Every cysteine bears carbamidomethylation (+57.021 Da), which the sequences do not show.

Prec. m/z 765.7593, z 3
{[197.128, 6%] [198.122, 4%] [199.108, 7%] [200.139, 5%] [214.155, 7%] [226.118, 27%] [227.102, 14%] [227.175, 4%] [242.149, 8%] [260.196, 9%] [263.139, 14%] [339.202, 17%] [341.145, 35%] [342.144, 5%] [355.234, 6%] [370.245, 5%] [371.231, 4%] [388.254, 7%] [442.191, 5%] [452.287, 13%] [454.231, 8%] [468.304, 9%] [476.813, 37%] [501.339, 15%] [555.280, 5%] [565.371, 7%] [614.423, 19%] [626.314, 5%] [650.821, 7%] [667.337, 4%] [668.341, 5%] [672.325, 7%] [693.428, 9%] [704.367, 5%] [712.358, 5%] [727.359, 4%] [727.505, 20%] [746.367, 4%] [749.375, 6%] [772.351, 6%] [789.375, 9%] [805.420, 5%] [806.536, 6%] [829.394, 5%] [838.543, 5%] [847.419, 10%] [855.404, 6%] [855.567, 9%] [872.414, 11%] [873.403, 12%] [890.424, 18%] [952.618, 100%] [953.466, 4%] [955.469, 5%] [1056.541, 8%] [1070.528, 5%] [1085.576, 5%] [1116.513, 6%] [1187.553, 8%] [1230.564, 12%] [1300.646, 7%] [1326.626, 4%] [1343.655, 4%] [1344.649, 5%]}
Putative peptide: (+43.01)-YPEDKITPENLPQILLQLK [secure, 99%]
Modified residues: carbamylation on the N-terminus
Chemical formula: C105H171N25O32
Calculated monoisotopic mass: 2294.2522 Da
Precursor mass error: +1.7 ppm
Bond coverage: 11 of 18
From protein: Matrin-3 (MATR3, P43243)
Residues: 128-146
Protein's organism: Homo sapiens
Residues the ladder does not order: Y1-I6, P8-E9, L18-K19
Matched peaks: 198.12 [internal PQ-CO], 199.11 [internal TP], 214.16 [internal QI-CO], 226.12 [internal PQ], 227.10 [internal PE], 227.18 [internal IL], 242.15 [internal QI], 260.20 [y2], 339.20 [internal LPQ], 341.15 [internal PEN], 355.23 [internal QIL], 370.25 [y3-H2O], 371.23 [y3-NH3], 388.25 [y3], 442.19 [internal TPEN], 452.29 [internal LPQI], 454.23 [internal PENL], 468.30 [y8-NH3 2+], 476.81 [y8 2+], 501.34 [y4], 565.37 [internal PQILL], 614.42 [y5], 672.33 [b11 2+], 693.43 [internal PQILLQ], 727.51 [y6], 772.35 [b6-NH3], 789.38 [b6], 838.54 [y7-NH3], 855.57 [y7], 872.41 [b7-H2O], 873.40 [b7-NH3], 890.42 [b7], 952.62 [y8], 1116.51 [b9], 1230.56 [b10], 1326.63 [b11-NH3], 1343.66 [b11], 1344.65 [b11 isotope]

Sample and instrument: Organism: Homo sapiens. Sample details: strain: LoVo. Digestion protease: trypsin. Fragmentation type: HCD.